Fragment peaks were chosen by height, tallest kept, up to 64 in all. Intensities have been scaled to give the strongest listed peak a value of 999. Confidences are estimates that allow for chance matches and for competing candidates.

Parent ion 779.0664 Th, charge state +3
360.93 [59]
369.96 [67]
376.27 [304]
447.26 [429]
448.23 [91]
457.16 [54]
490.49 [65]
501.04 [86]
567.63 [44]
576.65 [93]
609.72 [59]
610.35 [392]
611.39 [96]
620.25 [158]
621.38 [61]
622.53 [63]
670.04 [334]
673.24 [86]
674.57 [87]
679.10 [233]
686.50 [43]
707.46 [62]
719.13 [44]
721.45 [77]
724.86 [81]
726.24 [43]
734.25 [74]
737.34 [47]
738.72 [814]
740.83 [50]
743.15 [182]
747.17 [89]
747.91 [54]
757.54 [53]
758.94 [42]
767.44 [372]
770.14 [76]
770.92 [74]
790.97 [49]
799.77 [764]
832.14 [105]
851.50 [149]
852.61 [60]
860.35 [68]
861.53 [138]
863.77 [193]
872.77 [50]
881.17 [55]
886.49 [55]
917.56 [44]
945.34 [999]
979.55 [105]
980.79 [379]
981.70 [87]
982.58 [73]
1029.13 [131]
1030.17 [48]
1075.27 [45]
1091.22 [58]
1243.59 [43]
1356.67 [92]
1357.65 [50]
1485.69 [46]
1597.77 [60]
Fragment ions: 376.27 [y1], 447.26 [y2], 610.35 [y3], 851.50 [y5], 979.55 [y6], 490.49 [y6^2], 757.54 [y10^2], 457.16 [b2], 620.25 [b3], 707.46 [b4], 1243.59 [b8], 1356.67 [b9], 679.10 [b9^2], 743.15 [b10^2], 1597.77 [b11], 799.77 [b11^2], 863.77 [b12^2], 945.34 [b13^2], 980.79 [b14^2], 721.45 [y4-NH3], 670.04 [b9-H2O^2], 448.23 [y2 iso1], 611.39 [y3 iso1], 621.38 [b3 iso1], 852.61 [y5 iso1], 1357.65 [b9 iso1]
Candidates, best first: {"[+229.1629]-NIYSN[+0.9840]C[+57.0215]C[+57.0215]TLQIQYAK[+229.1629]": "90%", "[+229.1629]-N[+0.9840]IYSNC[+57.0215]C[+57.0215]TLQIQYAK[+229.1629]": "5%"}
Modified residues: a TMT 6/10/11-plex tag on the N-terminus, deamidation on N5, carbamidomethylation on C6, carbamidomethylation on C7 and a TMT 6/10/11-plex tag on K15 | Elemental formula: C96[13C]8H165N23[15N]2O31S2 | Theoretical neutral mass: 2334.1754 Da | Intensity explained: 60% | Backbone bonds with an ion: 11 of 14 | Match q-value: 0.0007 | Protein match: Polypyrimidine tract-binding protein 3 (PAPYR_3350, A0ABQ8USK8) | Organism: Paratrimastix pyriformis | Residues the ladder does not order: N1-I2, C6-T8

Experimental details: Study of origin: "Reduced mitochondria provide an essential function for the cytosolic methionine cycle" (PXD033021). Biological source: Paratrimastix pyriformis. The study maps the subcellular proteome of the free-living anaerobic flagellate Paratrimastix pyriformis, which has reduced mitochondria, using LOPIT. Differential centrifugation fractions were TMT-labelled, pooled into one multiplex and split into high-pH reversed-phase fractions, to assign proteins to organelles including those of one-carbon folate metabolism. Conditions of this sample: material: cells; tmt channels: differential centrifugation subcellular fractions (LOPIT). Protease for the digest: trypsin. Acquisition: CID on Orbitrap Fusion. Fragment masses are of low resolution, good to about 0.5 m/z.